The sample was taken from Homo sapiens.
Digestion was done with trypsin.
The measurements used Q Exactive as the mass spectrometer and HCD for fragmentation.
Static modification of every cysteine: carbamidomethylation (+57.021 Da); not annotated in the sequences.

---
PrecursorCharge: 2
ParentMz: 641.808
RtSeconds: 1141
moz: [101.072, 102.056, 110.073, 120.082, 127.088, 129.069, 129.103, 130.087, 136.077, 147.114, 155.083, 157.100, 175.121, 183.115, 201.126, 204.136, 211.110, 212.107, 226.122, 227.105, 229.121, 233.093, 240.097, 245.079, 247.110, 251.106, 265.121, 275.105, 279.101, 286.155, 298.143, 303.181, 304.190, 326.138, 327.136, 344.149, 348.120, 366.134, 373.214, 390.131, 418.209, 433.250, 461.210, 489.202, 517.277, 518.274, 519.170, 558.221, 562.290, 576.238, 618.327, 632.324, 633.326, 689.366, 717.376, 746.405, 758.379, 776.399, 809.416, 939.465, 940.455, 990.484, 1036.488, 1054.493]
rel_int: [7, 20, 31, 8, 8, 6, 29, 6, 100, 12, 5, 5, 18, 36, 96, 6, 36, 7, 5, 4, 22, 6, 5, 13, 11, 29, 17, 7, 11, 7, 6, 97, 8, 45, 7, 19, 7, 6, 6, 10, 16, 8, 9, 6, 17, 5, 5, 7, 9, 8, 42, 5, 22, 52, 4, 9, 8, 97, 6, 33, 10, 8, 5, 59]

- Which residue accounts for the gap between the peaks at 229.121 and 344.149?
  Gap: 115.028 | Match: aspartate (D) | Residue mass: 115.027

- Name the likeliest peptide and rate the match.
  EVDYSATVDQR
Match probability: 0.99
Competing matches: none

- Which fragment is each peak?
  * 136.077 = imm(Y)
* 776.399 = y7
* 303.181 = y2
* 201.126 = a2
* 1054.493 = y9
* 689.366 = y6
* 326.138 = b3-H2O
* 618.327 = y5
* 211.110 = b2-H2O
* 939.465 = y8
* 251.106 = int(YS)
* 229.121 = b2
* 102.056 = a1
* 344.149 = b3
* 175.121 = y1
* 517.277 = y4
* 418.209 = y3
* 279.101 = int(DY)
* 576.238 = b5-H2O
* 101.072 = imm(Q)
* 348.120 = int(DYS-H2O)
* 286.155 = y2-NH3
* 366.134 = int(DYS)
* 233.093 = int(YS-H2O)
* 489.202 = b4-H2O
* 1036.488 = y9-H2O

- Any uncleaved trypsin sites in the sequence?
  No.